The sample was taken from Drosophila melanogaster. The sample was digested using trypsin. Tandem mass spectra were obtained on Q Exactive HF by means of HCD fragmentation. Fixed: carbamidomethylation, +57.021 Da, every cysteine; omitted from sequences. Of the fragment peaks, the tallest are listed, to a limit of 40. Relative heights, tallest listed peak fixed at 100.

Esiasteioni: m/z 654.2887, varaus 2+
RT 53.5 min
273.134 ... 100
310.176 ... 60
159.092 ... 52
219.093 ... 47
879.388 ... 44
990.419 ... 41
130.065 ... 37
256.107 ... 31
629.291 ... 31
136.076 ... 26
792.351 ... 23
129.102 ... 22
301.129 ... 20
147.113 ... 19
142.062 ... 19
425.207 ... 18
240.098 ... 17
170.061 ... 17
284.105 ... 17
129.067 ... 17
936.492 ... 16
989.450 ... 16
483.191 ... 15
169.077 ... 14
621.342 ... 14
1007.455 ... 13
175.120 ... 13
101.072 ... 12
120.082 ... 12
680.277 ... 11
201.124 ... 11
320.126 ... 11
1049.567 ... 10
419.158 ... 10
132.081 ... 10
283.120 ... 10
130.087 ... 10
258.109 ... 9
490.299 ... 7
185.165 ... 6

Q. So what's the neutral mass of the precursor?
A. 1306.563 Da, from (m/z − 1.00728) × 2.

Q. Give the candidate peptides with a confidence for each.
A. NWQSYGFDYK
How sure: firm
Lower-ranked matches: none

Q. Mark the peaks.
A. a2 (273.134), y2 (310.176), Imm-W (159.092), y7 (879.388), y8-17 (990.419), y5 (629.291), Imm-Y (136.076), y6 (792.351), y1-18 (129.102), b2 (301.129), y1 (147.113), y3 (425.207), b2-17 (284.105), internal YGFD (483.191), y8 (1007.455), Imm-Q (101.072), Imm-F (120.082), internal GFD (320.126), b2-18 (283.120), y1-17 (130.087)

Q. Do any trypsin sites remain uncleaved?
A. No missed cleavages.

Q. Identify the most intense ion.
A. m/z 273.134 is due to a2, that is, the first 2 residues (NW), charge 1+, minus CO.